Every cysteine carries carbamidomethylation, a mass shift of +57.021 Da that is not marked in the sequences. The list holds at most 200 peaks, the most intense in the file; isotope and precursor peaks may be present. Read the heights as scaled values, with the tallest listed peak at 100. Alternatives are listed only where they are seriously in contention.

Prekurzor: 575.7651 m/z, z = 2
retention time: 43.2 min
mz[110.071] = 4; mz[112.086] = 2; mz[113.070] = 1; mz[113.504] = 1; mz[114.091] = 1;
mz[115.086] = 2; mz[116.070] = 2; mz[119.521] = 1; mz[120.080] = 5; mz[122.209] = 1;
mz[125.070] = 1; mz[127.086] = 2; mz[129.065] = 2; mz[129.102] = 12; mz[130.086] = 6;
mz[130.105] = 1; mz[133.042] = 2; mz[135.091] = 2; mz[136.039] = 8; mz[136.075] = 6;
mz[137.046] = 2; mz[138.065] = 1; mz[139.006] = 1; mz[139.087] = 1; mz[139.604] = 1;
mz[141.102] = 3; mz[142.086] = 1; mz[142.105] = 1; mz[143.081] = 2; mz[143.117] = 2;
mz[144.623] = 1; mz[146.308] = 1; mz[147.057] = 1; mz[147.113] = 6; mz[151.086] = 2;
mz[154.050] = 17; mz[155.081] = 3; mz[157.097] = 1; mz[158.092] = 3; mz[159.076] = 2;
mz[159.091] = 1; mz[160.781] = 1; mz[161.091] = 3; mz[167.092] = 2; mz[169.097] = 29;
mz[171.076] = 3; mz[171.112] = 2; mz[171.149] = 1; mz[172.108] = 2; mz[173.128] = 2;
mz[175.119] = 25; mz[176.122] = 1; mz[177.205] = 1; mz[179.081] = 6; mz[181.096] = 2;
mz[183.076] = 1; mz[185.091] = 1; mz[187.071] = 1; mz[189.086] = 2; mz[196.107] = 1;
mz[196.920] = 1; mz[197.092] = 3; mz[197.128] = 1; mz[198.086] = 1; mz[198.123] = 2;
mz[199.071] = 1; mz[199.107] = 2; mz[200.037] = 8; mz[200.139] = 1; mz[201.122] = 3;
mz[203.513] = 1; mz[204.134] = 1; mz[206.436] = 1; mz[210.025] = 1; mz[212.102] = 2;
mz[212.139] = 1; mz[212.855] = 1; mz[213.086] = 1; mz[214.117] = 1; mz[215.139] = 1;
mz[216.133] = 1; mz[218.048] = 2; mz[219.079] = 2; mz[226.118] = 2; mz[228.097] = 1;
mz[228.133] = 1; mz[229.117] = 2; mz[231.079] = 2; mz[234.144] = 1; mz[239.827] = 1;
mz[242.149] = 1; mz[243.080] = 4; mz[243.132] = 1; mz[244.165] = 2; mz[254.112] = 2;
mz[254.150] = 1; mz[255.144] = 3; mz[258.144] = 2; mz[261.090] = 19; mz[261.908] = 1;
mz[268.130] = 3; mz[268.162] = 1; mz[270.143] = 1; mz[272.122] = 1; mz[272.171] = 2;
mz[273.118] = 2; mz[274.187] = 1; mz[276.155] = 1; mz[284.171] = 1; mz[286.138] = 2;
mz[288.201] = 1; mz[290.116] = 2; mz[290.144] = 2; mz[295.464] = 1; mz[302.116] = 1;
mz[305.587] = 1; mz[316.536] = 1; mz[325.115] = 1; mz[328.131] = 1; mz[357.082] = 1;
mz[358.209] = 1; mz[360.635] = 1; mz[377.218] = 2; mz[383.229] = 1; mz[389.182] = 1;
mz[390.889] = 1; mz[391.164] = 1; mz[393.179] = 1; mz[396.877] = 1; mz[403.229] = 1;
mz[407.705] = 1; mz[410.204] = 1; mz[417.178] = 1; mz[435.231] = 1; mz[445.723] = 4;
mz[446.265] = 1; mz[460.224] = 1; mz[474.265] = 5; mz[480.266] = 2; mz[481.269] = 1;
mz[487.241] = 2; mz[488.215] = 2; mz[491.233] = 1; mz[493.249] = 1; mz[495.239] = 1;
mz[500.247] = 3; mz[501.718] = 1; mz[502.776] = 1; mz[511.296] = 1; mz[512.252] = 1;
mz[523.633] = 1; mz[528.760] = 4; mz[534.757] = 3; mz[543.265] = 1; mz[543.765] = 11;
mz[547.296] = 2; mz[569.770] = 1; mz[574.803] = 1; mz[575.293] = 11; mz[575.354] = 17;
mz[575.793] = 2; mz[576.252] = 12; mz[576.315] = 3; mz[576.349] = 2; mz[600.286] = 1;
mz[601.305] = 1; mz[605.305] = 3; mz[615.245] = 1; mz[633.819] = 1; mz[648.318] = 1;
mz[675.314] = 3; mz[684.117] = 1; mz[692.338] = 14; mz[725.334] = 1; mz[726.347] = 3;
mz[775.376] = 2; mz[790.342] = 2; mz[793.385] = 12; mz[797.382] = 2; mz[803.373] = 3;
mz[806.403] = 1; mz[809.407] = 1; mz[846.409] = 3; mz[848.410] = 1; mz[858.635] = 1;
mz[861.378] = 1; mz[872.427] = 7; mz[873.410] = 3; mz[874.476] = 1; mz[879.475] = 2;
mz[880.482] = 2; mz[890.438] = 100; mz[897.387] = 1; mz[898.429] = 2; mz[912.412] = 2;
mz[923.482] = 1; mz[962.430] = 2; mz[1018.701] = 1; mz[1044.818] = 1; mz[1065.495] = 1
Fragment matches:
112.09  immonium R-NH3
158.09  y1-NH3+
161.09  TS-CO internal
171.08  TS-H2O internal
171.11  PT-CO internal
175.12  y1+
176.12  y1+ M+1
181.10  PT-H2O internal
189.09  TS internal
199.11  PT internal
201.12  LD-CO internal
219.08  SM internal
229.12  LD internal
243.08  b2-H2O+
261.09  b2+
268.13  PTS-H2O internal
273.12  y2-NH3+
286.14  PTS internal
290.12  SMA internal
290.14  y2+
391.16  TSMA internal
403.23  y3+
417.18  MPTS internal
445.72  y8++
474.27  y4+
488.22  PTSMA internal
605.31  y5+
675.31  y6-NH3+
692.34  y6+
775.38  y7-H2O+
793.39  y7+
861.38  b8+
872.43  y8-H2O+
873.41  y8-NH3+
890.44  y8+
Suggested sequence: (ac)-SMPTSMALDR
P(correct): 99%
Also possible: none found
Elemental formula: C46H79N13O17S2
Error: -0.2 ppm
Cleavages seen: 8 of 9
Stretches of unproven order: S1-M2

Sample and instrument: Sample species: Homo sapiens. Experimental condition: clinical group: histologically normal; time: adult; material: urinary bladder; extract: SDS-PAGE gel protein fractionation; method: gel fractionation, LTQ Orbitrap Elite; fraction: 13. The protease used was trypsin. Ion dissociation was performed by HCD.